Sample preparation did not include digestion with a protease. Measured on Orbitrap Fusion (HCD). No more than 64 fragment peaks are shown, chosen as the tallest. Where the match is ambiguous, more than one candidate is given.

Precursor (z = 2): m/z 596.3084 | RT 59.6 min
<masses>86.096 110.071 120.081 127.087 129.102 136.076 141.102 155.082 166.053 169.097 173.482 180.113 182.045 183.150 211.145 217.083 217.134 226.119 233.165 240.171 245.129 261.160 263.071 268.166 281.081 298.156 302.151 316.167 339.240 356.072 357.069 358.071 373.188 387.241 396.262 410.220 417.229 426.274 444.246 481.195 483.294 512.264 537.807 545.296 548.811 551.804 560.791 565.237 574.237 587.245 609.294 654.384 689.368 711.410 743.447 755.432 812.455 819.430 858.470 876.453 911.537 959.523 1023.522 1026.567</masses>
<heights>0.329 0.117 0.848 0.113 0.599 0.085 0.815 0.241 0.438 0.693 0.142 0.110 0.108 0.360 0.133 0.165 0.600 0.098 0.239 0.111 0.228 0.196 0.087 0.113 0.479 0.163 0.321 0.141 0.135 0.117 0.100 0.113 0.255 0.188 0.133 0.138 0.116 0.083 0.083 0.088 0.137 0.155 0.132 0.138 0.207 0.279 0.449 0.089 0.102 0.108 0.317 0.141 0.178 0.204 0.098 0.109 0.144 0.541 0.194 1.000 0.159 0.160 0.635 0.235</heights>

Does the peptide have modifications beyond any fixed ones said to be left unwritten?
Yes, modified as follows: oxidation on M11.

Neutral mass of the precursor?
Result 1190.602 Da; calc: (m/z − 1.00728) × 2.

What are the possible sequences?
APFGPIKSIDM(ox) - firm

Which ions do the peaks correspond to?
166.053 [y1]; 281.081 [y2]; 481.195 [y4]; 609.294 [y5]; 819.430 [y7]; 410.220 [y7(2+)]; 876.453 [y8]; 1023.522 [y9]; 512.264 [y9(2+)]; 560.791 [y10(2+)]; 169.097 [b2]; 316.167 [b3]; 373.188 [b4]; 911.537 [b9]; 1026.567 [b10]; 217.083 [y2-CH4SO]; 263.071 [y2-H2O]; 545.296 [y5-CH4SO]; 755.432 [y7-CH4SO]; 812.455 [y8-CH4SO]; 959.523 [y9-CH4SO]; 298.156 [b3-H2O]; 141.102 [a2]; 127.087 [internal GP-CO]; 155.082 [internal GP]; 183.150 [internal PI-CO]; 211.145 [internal PI]; 217.134 [internal PF-CO]; 245.129 [internal PF]; 268.166 [internal GPI]; 302.151 [internal PFG]; 339.240 [internal PIK]; 396.262 [internal GPIK]; 426.274 [internal PIKS]; 444.246 [internal KSID]; 654.384 [internal PIKSID]; 86.096 [L/I immonium]; 120.081 [F immonium]